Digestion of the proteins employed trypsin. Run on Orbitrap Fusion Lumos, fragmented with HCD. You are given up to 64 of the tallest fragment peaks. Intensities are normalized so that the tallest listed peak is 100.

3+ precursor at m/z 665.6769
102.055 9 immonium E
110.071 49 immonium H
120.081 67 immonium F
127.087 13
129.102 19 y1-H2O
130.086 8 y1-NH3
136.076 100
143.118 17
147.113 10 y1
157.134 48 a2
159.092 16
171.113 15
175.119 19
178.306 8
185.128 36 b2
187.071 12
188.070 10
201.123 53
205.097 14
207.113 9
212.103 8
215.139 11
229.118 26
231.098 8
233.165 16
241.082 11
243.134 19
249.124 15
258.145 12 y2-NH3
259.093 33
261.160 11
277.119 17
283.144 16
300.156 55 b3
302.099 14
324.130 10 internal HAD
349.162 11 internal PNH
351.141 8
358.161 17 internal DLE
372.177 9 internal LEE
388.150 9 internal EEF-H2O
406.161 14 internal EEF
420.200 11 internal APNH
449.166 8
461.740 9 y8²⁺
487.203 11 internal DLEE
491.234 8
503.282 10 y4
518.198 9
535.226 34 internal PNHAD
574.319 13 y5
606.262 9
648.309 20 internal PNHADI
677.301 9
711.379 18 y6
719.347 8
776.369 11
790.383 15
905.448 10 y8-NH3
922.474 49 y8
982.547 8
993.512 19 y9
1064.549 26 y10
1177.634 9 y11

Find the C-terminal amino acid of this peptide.
K, lysine.

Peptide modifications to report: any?
Modifications to report: none.

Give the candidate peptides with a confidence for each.
LADLEEFIAAPNHADIQK 0.99